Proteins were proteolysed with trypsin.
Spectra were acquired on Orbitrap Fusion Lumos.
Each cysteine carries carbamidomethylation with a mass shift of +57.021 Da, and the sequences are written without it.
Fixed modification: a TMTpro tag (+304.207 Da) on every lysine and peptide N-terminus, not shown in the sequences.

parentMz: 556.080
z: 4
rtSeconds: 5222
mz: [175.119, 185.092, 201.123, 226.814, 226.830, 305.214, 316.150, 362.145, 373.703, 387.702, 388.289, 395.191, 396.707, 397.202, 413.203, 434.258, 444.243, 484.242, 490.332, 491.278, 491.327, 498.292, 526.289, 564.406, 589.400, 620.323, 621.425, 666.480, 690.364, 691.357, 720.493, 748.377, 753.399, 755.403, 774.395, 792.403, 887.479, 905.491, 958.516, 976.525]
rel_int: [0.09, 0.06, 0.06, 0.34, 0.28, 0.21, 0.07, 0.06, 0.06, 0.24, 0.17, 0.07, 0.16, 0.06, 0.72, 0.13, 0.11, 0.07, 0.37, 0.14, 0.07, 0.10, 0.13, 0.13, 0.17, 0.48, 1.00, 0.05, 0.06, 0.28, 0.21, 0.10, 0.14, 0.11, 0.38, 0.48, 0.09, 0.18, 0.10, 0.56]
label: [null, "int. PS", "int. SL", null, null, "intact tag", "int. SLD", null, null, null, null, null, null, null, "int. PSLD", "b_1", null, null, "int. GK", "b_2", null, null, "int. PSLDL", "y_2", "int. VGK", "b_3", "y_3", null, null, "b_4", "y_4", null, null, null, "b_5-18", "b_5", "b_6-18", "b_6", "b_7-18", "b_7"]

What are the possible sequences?
EGEATLAPSLDLVGKI - 99%

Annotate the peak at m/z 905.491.
Ion: b_6. m/z: 905.491. Corresponds to the first 6 residues (EGEATL), charge 1+.

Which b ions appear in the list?
b1, b2, b3, b4, b5, b6 and b7.